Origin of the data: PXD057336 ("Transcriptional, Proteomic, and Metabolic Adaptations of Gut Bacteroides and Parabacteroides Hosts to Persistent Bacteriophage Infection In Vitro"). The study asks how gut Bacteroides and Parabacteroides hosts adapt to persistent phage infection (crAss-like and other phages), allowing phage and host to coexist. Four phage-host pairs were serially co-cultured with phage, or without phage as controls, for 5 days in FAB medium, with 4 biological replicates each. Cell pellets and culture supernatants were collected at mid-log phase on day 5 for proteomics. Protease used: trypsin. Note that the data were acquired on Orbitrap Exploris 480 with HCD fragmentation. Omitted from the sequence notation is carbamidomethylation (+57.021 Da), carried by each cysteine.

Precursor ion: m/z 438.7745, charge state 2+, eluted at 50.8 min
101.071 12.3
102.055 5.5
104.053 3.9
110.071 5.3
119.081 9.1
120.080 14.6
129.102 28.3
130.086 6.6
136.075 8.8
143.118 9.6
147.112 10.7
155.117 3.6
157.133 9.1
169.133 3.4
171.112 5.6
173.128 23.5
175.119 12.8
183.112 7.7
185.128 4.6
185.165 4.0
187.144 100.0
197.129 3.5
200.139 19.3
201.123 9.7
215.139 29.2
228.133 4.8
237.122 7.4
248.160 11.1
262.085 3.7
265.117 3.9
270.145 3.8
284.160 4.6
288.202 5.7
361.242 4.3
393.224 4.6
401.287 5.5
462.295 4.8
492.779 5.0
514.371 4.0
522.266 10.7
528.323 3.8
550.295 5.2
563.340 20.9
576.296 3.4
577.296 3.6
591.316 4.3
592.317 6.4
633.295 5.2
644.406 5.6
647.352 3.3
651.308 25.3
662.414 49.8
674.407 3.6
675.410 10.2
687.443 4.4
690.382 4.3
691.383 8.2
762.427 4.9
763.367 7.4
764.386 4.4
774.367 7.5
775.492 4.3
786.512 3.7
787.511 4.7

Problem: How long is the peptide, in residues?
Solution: 8 amino acid residues.

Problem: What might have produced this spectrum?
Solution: TLVTTLTK
Confidence: 0.99

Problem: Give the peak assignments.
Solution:
y1-H2O	129.102
y1-NH3	130.086
y1	147.112
a2	187.144
b2-H2O	197.129
b2	215.139
y2	248.160
y3	361.242
y4	462.295
y5	563.340
y6	662.414
y7	775.492

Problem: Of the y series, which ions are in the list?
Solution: y1, y2, y3, y4, y5, y6 and y7.

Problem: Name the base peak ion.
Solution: The identity of the m/z 187.144 peak is a2: the first 2 residues (TL), charge 1+, minus CO.